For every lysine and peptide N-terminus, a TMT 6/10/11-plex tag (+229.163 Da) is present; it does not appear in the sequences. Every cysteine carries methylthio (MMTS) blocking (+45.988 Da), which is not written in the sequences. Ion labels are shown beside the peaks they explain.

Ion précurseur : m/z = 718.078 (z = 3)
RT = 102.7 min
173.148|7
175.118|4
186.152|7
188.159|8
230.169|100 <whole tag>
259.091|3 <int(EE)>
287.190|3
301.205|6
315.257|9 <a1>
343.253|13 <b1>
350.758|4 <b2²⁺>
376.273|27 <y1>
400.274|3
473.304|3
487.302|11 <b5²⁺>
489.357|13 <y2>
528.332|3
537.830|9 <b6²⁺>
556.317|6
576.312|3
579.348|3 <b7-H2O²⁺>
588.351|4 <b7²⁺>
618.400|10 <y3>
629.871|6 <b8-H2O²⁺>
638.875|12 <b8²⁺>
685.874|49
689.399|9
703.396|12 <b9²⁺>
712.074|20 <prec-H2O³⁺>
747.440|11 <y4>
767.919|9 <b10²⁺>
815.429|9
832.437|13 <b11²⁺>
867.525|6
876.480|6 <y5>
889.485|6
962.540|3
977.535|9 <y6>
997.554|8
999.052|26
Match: LKSGETTTEEEIK
Chance of being right: 99%
Chemical formula: C85[13C]12H165N18[15N]3O32; Calculated monoisotopic mass: 2151.2243 Da; Intensity explained: 64%; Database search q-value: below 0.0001; Residues the ladder does not order: S3-E5

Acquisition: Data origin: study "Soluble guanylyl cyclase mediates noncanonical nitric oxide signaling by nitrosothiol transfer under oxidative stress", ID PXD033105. The study covers Mus musculus and Rattus norvegicus. Enzyme used for proteolysis: trypsin. Instrument | Q Exactive HF.